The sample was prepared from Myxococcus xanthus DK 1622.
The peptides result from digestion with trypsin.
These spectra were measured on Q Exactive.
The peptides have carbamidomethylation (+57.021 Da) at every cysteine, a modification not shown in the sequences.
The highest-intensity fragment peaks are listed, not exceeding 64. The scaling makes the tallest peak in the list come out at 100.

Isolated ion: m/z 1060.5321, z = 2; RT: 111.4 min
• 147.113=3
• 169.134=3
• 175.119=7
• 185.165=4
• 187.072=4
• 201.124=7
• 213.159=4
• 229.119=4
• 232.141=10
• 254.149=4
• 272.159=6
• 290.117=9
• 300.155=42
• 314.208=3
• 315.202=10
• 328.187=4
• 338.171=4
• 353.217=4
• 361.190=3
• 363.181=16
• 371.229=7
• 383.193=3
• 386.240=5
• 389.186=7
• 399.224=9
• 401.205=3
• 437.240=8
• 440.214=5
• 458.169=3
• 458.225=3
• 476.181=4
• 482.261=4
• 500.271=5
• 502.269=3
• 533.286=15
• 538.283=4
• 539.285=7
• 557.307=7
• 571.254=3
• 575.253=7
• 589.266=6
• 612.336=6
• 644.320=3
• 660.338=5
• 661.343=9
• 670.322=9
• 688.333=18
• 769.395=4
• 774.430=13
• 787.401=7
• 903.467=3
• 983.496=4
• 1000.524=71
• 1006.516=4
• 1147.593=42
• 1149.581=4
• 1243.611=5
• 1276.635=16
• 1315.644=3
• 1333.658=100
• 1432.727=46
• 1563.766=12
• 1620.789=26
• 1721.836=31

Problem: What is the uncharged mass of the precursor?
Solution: Multiplying (m/z − 1.00728) by 2 gives a neutral mass of 2119.050 Da.

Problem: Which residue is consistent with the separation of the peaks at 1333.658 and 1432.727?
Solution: Gap 99.069: valine (V), residue mass 99.068.

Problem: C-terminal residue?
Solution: Arginine (R)

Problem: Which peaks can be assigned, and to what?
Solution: y1 +R (175.12), y2 +G (232.14), y3 +M (363.18), y5 +GI (533.29), y6 +Q (661.34), y7 +L (774.43), y8 +E (903.47), y9 +P (1000.52), y10 +F (1147.59), y11 +E (1276.64), y12 +G (1333.66), y13 +V (1432.73), y14 +M (1563.77), y15 +G (1620.79), y16 +T (1721.84), b2 +AD (187.07), b3 +L (300.16), b4 +V (399.22), b5 +T (500.27), b7 +GM (688.33), b8 +V (787.40), y6-NH3 (644.32), y9-NH3 (983.50), y12-H2O (1315.64), b5-H2O (482.26), b6-H2O (539.29), b7-H2O (670.32), b8-H2O (769.40), a3 (272.16), a4 (371.23), a7 (660.34), internal LV-CO (185.17), internal VT (201.12), internal LV (213.16), internal DL (229.12), internal TGM (290.12), internal LVT (314.21), internal DLV (328.19), internal VTGM (389.19)

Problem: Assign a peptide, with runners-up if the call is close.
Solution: ADLVTGMVGEFPELQGIMGR, very high, 99%

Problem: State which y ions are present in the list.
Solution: y1, y2, y3, y5, y6, y7, y8, y9, y10, y11, y12, y13, y14, y15 and y16.

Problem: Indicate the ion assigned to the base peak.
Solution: At m/z 1333.658: y12, corresponding to the last 12 residues (GEFPELQGIMGR), charge 1+.

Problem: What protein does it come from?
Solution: Glycine--tRNA ligase beta subunit (glyS, Q1D7R9), residues 395 to 414.

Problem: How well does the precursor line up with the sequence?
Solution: The calculated m/z equals 1060.5294; accordingly, the error equals +2.6 ppm.